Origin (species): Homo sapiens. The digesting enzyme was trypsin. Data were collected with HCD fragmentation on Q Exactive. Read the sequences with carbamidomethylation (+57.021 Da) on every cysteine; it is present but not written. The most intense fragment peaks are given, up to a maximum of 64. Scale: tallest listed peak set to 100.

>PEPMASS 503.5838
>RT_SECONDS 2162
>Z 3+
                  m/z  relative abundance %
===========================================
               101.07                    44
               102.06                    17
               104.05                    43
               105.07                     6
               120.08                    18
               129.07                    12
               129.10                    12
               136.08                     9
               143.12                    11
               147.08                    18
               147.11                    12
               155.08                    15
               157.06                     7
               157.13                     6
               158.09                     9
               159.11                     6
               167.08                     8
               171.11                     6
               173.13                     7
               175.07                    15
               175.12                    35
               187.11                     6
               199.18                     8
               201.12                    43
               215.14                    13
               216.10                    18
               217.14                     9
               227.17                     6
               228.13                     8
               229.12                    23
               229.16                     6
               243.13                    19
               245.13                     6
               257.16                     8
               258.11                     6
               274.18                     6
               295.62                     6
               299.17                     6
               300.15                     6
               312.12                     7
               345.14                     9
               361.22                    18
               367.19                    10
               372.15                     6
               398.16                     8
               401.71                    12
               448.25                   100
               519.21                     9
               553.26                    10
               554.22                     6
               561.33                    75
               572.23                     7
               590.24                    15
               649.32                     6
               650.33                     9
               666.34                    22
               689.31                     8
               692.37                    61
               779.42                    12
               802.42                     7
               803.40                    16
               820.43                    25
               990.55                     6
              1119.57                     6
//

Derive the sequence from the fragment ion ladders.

Precursor m/z 503.5838 at 3+ works out to 1507.730 Da neutral mass.

y-ion ladder, read starting at the C-terminus, from H2O plus a proton (19.018):
y1 175.12: +156.10 = R
y2 274.18: +99.06 = V
y3 361.22: +87.04 = S
y4 448.25: +87.03 = S
y5 561.33: +113.08 = L/I
y6 692.37: +131.04 = M
y7 820.43: +128.06 = Q
y9 990.55: +170.12 = possibly A + V, or G + L/I
How far from the last y ion to MH+? 518.19 = an open gap

b ions: N-terminus first, starting mass one proton (1.007):
b2 175.07: +174.06 = a gap consistent with S + S
b? 519.21: +344.14 = an open gap
b? 590.24: +71.03 = A
b? 689.31: +99.07 = V

These singly charged ions give only part of the sequence: <gap 174.06><gap 344.14>AVQMLSSVR. Mass does not tell L from I, so L stands for either.

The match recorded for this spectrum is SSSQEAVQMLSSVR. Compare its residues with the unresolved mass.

Gap 174.06 -> SS (174.064)
Gap 344.14 -> SQE (344.133)
The whole peptide comes to 1507.730 Da, against 1507.730 measured.

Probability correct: 0.99
Explained peaks:
- y1, 175.12
- y2, 274.18
- y3, 361.22
- y4, 448.25
- y5, 561.33
- y6, 692.37
- y7, 820.43
- y9, 990.55
- y10, 1119.57
- b2, 175.07
- b5, 519.21
- b6, 590.24
- b7, 689.31
- y1-NH3, 158.09
- y2-NH3, 257.16
- y7-H2O, 802.42
- y7-NH3, 803.40
- y7-H2O^2+, 401.71
- b2-H2O, 157.06
- b4-H2O, 372.15
- b6-H2O, 572.23
- a2, 147.08
- internal-AV-CO, 143.12
- internal-SV-CO, 159.11
- internal-AV, 171.11
- internal-LS-CO, 173.13
- internal-SV, 187.11
- internal-LS, 201.12
- internal-SQ, 216.10
- internal-ML-CO, 217.14
- internal-VQ, 228.13
- internal-ML, 245.13
- internal-QE, 258.11
- internal-AVQ, 299.17
- internal-EAV, 300.15
- internal-SQE, 345.14
- Q immonium, 101.07
- E immonium, 102.06
- M immonium, 104.05